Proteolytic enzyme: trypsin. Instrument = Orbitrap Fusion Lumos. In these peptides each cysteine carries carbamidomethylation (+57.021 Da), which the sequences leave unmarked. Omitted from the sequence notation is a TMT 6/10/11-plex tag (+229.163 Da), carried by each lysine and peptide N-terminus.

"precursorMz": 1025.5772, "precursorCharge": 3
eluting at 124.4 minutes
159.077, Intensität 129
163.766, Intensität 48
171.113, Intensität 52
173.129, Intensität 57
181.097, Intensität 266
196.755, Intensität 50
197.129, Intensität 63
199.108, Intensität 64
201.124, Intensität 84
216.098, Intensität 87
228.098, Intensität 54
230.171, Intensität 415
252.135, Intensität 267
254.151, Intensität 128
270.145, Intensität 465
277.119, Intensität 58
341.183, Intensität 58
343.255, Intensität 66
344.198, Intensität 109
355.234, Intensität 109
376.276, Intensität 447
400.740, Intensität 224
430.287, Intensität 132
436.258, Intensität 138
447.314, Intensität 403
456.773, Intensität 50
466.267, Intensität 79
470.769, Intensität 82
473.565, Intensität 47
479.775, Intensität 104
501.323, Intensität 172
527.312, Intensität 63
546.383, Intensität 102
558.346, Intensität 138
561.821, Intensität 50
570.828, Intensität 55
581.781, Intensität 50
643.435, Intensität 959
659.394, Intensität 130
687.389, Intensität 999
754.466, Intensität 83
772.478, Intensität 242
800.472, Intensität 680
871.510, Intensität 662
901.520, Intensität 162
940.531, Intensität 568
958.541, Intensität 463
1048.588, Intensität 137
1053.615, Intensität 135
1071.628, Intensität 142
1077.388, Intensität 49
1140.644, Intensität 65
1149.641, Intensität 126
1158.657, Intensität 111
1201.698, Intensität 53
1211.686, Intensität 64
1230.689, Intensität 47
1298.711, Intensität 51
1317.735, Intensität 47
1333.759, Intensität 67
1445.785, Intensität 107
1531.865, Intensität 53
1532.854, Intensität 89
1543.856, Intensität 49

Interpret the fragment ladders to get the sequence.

The neutral mass of the precursor (m/z 1025.5772, 3+) is 3073.710 Da.

y ions in order from the C-terminus, measured from water plus a proton (19.018):
y1 376.276: +357.258 = K(+229.16)
y2 447.314: +71.038 = A
y3 546.383: +99.069 = V
y4 643.435: +97.052 = P
y5 772.478: +129.043 = E
y6 901.520: +129.042 = E
y7 1048.588: +147.068 = F
y8 1149.641: +101.053 = T
y10 1333.759: +184.118 = possibly A + L/I (order not shown)
y12 1531.865: +198.106 = possibly P + T (order not shown)
From the end of the y ladder to the whole peptide (MH+): 1542.85 = a stretch of undetermined residues

b ladder, starting at 1.007 for a proton, read from the N-terminus:
b1 343.255: +342.248 = L/I with the terminal +229.16
b2 430.287: +87.032 = S
b3 501.323: +71.036 = A
b4 558.346: +57.023 = G
b5 687.389: +129.043 = E
b6 800.472: +113.083 = L/I
b7 871.510: +71.038 = A
b8 958.541: +87.031 = S
b9 1071.628: +113.087 = L/I
b10 1158.657: +87.029 = S
b 1543.856: +385.199 = a stretch of undetermined residues

What the steps support is LSAGELASLS[gap 385.199][gap 198.106][gap 184.118]TFEEPVAK; they leave the rest open. L is written for L/I.

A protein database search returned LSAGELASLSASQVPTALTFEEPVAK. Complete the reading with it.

385.199 = ASQV (calculated 385.196)
198.106 = PT (calculated 198.100)
184.118 = AL (calculated 184.121)
The whole peptide comes to 3073.695 Da, against 3073.710 measured.

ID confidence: 99%
Assignments: internal SA (159.077), internal VA (171.113), internal SL-CO (173.129), internal PT-H2O (181.097), internal VP (197.129), internal PT (199.108), internal SL (201.124), internal SQ (216.098), intact tag (230.171), internal PTA-H2O (252.135), internal PTA (270.145), internal FE (277.119), b1 (343.255), y1 (376.276), b2 (430.287), y2 (447.314), b3 (501.323), y3 (546.383), b4 (558.346), y4 (643.435), a5 (659.394), b5 (687.389), y5-H2O (754.466), y5 (772.478), b6 (800.472), b7 (871.510), y6 (901.520), b8-H2O (940.531), b8 (958.541), y7 (1048.588), b9-H2O (1053.615), b9 (1071.628), b10-H2O (1140.644), y8 (1149.641), b10 (1158.657), b11-H2O (1211.686), b12-H2O (1298.711), y10 (1333.759), y12 (1531.865), b14 (1543.856)